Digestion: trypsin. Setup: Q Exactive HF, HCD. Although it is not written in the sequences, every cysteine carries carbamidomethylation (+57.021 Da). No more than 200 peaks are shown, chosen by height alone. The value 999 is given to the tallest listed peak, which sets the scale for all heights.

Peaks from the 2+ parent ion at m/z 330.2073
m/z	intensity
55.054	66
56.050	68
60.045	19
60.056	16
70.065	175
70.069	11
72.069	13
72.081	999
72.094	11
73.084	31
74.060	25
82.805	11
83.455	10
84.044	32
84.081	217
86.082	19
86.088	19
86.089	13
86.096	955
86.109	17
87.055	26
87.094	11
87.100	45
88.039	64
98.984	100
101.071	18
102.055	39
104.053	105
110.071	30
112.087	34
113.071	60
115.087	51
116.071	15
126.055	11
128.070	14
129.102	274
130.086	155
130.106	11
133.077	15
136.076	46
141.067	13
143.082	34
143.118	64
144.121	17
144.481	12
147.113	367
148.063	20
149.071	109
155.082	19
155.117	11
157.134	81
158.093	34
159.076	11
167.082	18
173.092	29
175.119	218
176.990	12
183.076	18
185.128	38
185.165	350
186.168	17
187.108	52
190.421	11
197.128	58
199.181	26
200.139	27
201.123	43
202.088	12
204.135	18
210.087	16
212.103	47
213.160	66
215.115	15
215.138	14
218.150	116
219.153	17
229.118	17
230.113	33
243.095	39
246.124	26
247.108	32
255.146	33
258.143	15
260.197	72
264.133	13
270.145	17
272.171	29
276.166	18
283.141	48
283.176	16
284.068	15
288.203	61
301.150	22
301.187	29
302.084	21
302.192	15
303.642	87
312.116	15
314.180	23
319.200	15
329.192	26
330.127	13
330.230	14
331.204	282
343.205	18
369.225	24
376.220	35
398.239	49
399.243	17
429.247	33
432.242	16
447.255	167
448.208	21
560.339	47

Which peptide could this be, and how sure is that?
VLAGTAK, firm

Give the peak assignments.
m/z 147.113: y1
m/z 218.150: y2
m/z 319.200: y3
m/z 376.220: y4
m/z 447.255: y5
m/z 560.339: y6
m/z 213.160: b2
m/z 129.102: y1-H2O
m/z 130.086: y1-NH3
m/z 200.139: y2-H2O
m/z 201.123: y2-NH3
m/z 301.187: y3-H2O
m/z 429.247: y5-H2O
m/z 185.165: a2
m/z 141.067: int GT-H2O
m/z 155.082: int TA-H2O
m/z 157.134: int LA-CO
m/z 159.076: int GT
m/z 173.092: int TA
m/z 185.128: int LA
m/z 212.103: int AGT-H2O
m/z 230.113: int AGT
m/z 301.150: int AGTA
m/z 72.081: immonium V
m/z 74.060: immonium T
m/z 84.081: immonium K-NH3
m/z 86.096: immonium L/I
m/z 73.084: immonium V iso1
m/z 130.106: y1-H2O iso1
m/z 186.168: a2 iso1
m/z 219.153: y2 iso1

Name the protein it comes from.
Mitochondrial inner membrane m-AAA protease component paraplegin (SPG7, Q9UQ90, Homo sapiens), residues 552 to 558.